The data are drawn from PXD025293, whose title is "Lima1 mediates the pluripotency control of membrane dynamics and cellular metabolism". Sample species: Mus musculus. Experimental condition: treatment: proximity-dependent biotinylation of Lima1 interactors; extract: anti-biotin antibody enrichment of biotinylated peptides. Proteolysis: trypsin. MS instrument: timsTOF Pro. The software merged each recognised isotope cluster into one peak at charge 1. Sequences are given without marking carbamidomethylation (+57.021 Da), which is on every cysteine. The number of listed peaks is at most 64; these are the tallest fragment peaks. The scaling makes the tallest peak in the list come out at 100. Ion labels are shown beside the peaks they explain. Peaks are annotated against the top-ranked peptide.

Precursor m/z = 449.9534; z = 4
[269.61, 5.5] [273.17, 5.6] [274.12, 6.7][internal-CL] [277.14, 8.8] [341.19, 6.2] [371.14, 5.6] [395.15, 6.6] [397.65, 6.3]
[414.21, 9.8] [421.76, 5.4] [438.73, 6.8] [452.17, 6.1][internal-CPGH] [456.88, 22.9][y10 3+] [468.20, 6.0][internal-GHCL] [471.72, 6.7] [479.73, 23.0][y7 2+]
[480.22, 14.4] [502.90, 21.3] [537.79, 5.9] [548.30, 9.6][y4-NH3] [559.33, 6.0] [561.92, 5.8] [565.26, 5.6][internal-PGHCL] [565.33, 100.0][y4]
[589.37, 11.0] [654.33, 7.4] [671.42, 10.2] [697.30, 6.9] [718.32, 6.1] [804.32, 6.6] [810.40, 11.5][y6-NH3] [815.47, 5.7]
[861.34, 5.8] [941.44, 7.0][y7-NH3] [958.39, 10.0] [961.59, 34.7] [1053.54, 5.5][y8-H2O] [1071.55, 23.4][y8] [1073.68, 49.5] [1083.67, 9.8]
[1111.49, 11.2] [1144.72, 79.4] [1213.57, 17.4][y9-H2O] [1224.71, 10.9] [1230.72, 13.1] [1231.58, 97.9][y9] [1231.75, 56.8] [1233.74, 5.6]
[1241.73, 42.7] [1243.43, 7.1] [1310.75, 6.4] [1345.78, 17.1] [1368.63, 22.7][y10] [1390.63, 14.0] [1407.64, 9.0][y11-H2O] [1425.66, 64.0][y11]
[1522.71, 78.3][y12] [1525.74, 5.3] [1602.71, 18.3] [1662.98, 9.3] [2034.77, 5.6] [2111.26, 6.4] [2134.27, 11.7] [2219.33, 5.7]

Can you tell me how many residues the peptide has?
A total of 14 residues.

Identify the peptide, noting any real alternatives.
NCPGHCLMFDHRPR (confidence 0.99)